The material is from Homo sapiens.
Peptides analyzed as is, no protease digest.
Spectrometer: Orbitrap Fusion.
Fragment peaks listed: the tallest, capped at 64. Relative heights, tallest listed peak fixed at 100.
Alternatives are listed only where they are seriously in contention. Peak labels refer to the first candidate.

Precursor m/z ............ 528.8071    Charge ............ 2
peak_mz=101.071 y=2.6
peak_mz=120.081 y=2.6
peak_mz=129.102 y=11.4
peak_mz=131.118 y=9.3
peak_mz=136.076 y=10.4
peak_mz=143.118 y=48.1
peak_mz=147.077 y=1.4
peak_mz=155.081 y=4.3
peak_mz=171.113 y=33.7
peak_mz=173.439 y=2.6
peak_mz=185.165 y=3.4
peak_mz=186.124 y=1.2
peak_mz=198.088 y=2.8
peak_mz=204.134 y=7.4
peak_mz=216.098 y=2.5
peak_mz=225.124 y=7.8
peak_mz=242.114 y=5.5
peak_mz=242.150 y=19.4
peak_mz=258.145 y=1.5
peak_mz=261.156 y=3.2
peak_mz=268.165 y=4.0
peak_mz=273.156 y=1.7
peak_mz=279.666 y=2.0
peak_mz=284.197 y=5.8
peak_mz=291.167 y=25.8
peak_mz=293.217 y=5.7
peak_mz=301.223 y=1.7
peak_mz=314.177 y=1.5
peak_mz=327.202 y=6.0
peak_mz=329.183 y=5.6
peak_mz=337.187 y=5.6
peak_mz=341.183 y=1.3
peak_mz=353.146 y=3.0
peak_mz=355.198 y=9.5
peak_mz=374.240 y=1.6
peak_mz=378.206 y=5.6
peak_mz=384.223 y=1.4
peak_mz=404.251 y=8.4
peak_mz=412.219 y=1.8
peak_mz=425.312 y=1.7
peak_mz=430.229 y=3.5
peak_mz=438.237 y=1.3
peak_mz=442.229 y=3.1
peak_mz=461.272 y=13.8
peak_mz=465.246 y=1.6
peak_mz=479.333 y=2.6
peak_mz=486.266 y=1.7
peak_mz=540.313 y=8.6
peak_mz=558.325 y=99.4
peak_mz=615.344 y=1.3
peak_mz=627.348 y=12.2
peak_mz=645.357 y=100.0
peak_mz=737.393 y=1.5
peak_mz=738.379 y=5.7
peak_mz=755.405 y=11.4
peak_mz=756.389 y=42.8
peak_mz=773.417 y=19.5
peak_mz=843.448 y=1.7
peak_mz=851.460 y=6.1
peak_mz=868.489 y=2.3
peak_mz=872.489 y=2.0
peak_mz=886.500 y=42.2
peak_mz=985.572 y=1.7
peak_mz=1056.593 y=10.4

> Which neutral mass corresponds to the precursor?
Subtract 1.00728 from the m/z and multiply the result by 2: 1055.600 Da.

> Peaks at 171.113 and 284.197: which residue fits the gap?
Here the gap is 113.084, a match for leucine or isoleucine (L/I) with its residue mass of 113.084.

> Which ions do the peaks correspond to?
y2 at 204.13 | y3 at 291.17 | y4 at 404.25 | y5 at 461.27 | y6 at 558.33 | y6²⁺ at 279.67 | y7 at 645.36 | y8 at 773.42 | y9 at 886.50 | y10 at 985.57 | b2 at 171.11 | b3 at 284.20 | y1-H2O at 129.10 | y2-H2O at 186.12 | y3-H2O at 273.16 | y6-H2O at 540.31 | y7-H2O at 627.35 | y7-H2O²⁺ at 314.18 | y8-H2O at 755.41 | y8-NH3 at 756.39 | y8-H2O²⁺ at 378.21 | y9-H2O at 868.49 | a2 at 143.12 | internal PG at 155.08 | internal QS-H2O at 198.09 | internal QS at 216.10 | internal SPG at 242.11 | internal LQ at 242.15 | internal GLS at 258.15 | internal PGL at 268.17 | internal LQS at 329.18 | internal SPGL at 355.20 | internal PGLSG at 412.22 | Imm-Q at 101.07

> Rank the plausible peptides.
AVLQSPGLSGK
Confidence: near certain

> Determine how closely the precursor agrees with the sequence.
With a calculated m/z of 528.8060, the error comes to +2.0 ppm.

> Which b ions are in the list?
b2 and b3.

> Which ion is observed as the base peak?
The ion at m/z 645.357 is y7, corresponding to the last 7 residues (SPGLSGK), charge 1+.